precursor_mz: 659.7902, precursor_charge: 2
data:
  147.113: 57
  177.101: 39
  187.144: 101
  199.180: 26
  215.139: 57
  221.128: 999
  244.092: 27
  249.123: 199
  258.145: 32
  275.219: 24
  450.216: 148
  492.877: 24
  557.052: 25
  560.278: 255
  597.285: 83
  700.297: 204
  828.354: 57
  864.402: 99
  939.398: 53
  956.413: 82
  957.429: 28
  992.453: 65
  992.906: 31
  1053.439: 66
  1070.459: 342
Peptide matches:
1. TFNQQCFSSEK (prob. 0.99)
PTMs: none
Formula: C56H83N15O20S
Calculated mass: 1317.5660 Da
Precursor mass error: -0.1 ppm
Cleavages seen: 7 of 10
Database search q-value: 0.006
Precursor neutral mass: 1317.566 Da
Peak labels: 147.113: y1; 221.128: a2; 249.123: b2; 258.145: y2-18; 450.216: y4; 597.285: y5; 700.297: y6; 828.354: y7; 956.413: y8; 1070.459: y9

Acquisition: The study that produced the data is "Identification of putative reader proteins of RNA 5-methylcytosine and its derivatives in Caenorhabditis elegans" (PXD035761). Biological source: Caenorhabditis elegans. Experimental condition: material: whole worm lysate, RNA bait pulldown; time: gravid adult; medium: NGM plates with E. coli HB101. Proteins were subjected to digestion with trypsin. Instrument = Q Exactive. Processing: isotope clusters collapsed and converted to charge 1; other peaks left as measured.